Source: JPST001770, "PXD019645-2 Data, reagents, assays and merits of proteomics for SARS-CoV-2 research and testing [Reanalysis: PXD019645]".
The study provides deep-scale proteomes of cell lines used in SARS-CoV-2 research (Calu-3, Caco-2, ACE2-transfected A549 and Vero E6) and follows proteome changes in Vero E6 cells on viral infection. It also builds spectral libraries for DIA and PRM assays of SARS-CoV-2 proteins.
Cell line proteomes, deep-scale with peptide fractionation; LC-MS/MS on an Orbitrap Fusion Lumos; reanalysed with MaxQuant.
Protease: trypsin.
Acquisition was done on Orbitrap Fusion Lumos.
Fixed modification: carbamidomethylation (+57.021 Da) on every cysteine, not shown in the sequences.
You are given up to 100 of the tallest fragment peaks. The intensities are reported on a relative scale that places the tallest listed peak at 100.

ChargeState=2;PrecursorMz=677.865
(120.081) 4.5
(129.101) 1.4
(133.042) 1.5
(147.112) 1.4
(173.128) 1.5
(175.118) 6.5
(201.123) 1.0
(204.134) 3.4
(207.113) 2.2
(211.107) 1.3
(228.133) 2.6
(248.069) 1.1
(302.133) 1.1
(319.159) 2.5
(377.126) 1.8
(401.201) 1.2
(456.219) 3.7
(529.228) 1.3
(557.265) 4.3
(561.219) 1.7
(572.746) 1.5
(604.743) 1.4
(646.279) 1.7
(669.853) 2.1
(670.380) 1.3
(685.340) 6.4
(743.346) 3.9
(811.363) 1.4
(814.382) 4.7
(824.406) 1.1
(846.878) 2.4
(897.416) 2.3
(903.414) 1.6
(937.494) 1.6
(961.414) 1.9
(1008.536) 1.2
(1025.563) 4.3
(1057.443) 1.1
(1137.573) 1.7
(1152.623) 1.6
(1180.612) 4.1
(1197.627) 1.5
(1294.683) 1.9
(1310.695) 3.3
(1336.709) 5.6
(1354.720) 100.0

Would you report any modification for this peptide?
Nope.

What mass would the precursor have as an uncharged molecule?
1353.715 Da; that is (m/z − 1.00728) times 2.

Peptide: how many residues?
Length: 11 residues.

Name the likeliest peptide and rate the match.
VTEALRPFHER
Conf.: 99%

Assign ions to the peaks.
120.081: imm F, 173.128: a2, 175.118: y1, 201.123: b2, 401.201: b4, 670.380: b6, 685.340: y5, 824.406: y6-NH3, 937.494: y7-NH3, 1008.536: y8-NH3, 1025.563: y8, 1137.573: y9-NH3, 1180.612: b10, 1354.720: p

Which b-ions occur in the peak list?
b2, b4, b6 and b10.

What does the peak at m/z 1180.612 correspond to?
For m/z 1180.612, the assignment is b10: the first 10 residues (VTEALRPFHE), charge 1+.